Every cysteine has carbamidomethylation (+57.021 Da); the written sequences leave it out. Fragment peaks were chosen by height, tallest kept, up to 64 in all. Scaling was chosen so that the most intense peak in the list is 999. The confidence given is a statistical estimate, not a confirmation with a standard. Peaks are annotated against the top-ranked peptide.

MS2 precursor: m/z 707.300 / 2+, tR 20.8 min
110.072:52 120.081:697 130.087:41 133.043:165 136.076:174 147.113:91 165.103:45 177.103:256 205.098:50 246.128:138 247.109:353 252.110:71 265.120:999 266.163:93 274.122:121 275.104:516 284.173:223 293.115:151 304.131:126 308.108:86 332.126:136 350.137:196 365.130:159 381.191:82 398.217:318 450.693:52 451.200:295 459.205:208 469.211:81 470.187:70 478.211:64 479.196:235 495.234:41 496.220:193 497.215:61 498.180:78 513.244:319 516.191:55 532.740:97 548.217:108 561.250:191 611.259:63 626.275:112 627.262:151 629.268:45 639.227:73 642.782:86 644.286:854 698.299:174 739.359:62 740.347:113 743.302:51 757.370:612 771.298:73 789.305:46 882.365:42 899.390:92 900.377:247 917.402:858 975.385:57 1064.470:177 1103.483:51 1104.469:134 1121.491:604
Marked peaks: 147.113 y(1) +K; 284.173 y(2) +H; 398.217 y(3) +N; 513.244 y(4) +D; 644.286 y(5) +M; 757.370 y(6) +I; 917.402 y(7) +C; 459.205 y(7)²⁺; 1064.470 y(8) +F; 532.740 y(8)²⁺; 1121.491 y(9) +G; 561.250 y(9)²⁺; 642.782 y(10)²⁺ +Y; 293.115 b(2) +EY; 350.137 b(3) +G; 130.087 y(1)-NH3; 266.163 y(2)-H2O; 381.191 y(3)-NH3; 495.234 y(4)-H2O; 496.220 y(4)-NH3; 626.275 y(5)-H2O; 627.262 y(5)-NH3; 739.359 y(6)-H2O; 740.347 y(6)-NH3; 899.390 y(7)-H2O; 900.377 y(7)-NH3; 450.693 y(7)-NH3²⁺; 1103.483 y(9)-H2O; 1104.469 y(9)-NH3; 275.104 b(2)-H2O; 332.126 b(3)-H2O; 479.196 b(4)-H2O; 639.227 b(5)-H2O; 265.120 a(2); 698.299 precursor-H2O²⁺; 177.103 int(GF-CO); 205.098 int(GF); 246.128 int(CI-CO); 252.110 int(NH); 274.122 int(CI); 308.108 int(FC); 365.130 int(GFC); 478.211 int(GFCI); 498.180 int(MDNH); 110.072 H immonium; 120.081 F immonium; 133.043 C(cam) immonium; 136.076 Y immonium
Top candidate: EYGFCIMDNHK
ID confidence: 0.99
Alternatives: none
Share of listed intensity explained: 87% | From protein: DNA topoisomerase 1 (TOP1, P11387) | Position in protein: 337-347 | Precursor neutral mass: 1412.585 Da | Residues the ladder does not order: none

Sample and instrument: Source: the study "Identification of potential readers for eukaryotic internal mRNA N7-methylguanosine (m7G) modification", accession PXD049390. Sampled organism(s): Homo sapiens. Recorded for this sample: strain: HepG2; material: cell lysate; extract: biotinylated RNA probe streptavidin pull-down; fraction: gel band 03. Protein digestion was performed with trypsin. Recorded on Orbitrap Fusion Lumos.